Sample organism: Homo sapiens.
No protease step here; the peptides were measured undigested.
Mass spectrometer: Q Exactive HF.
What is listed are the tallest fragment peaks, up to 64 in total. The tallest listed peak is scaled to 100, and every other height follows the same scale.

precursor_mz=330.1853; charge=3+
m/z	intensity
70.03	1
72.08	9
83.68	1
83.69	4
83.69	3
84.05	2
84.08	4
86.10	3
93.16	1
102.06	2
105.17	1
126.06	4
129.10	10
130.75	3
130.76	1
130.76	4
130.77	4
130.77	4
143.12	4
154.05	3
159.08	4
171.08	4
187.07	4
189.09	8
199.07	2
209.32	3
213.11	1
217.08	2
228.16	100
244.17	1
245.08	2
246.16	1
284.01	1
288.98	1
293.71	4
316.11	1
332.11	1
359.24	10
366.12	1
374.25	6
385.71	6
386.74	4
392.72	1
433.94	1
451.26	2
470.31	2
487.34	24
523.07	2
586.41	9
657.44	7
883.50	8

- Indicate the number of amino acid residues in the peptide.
  The peptide has 9 residues.

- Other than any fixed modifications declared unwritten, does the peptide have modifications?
  The answer is no.

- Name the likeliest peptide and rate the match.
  {"SEDAVKARL": "confident, 99%"}

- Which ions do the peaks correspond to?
  72.08 imm. V, 84.05 imm. E-H2O, 84.08 imm. K-NH3, 86.10 imm. L/I, 102.06 imm. E, 189.09 a2, 199.07 b2-H2O, 217.08 b2, 244.17 y4^2+, 293.71 y5^2+, 316.11 EDA internal, 332.11 b3, 359.24 y3, 386.74 y7^2+, 451.26 y8^2+, 470.31 y4-NH3, 487.34 y4, 586.41 y5, 657.44 y6, 883.50 y8-H2O

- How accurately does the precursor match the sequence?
  Error -0.8 ppm vs. calculated m/z 330.1856.